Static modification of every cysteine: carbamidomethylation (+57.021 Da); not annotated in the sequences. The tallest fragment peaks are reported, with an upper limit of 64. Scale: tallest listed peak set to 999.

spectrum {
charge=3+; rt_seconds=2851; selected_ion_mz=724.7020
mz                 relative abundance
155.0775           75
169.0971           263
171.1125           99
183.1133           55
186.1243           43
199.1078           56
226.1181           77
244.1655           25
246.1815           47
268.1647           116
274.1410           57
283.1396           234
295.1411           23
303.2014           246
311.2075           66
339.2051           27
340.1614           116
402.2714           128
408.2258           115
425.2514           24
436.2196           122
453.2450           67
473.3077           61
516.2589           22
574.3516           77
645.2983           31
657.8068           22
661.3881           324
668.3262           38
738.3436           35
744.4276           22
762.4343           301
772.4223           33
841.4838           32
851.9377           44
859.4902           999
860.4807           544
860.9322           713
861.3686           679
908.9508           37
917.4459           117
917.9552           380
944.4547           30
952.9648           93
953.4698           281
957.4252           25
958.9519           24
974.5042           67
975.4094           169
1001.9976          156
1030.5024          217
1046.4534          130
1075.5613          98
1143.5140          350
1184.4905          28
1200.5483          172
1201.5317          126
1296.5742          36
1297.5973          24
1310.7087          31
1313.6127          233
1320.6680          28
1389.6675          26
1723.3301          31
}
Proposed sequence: LGPANPFRDETDPTSTAVGVK, 0.99
Monoisotopic mass: 2171.0859 Da
Precursor mass error: -0.8 ppm
Bonds covered: 14 of 20
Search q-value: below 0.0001
Species: Sordaria macrospora
Precursor neutral mass: 2171.084 Da
Peak labels:
859.4902	y9
661.3881	y7
762.4343	y8
303.2014	y3
283.1396	int PAN
1313.6127	b12
402.2714	y4
436.2196	b5-NH3
917.4459	y17++
268.1647	b3
340.1614	int GPAN
171.1125	b2
1075.5613	y11
952.9648	y18++
574.3516	y6
226.1181	int GPA
974.5042	y10
453.2450	b5
311.2075	a4
473.3077	y5
246.1815	y2
908.9508	y17-NH3++
1296.5742	b12-NH3
841.4838	y9-H2O
645.2983	int PFRDE
944.4547	y18-NH3++
339.2051	b4
425.2514	a5
516.2589	int PFRD
744.4276	y8-H2O

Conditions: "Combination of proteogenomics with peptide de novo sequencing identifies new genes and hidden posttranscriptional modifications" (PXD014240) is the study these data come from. Origin (species): Sordaria macrospora. Recorded for this sample: strain: R19027 (wild type); genotype: wild type; genome: PRJNA391581; material: mycelium; time: 7 days; medium: BMM liquid medium; method: trypsin digestion, pH 8. The protein sample was treated with trypsin for digestion.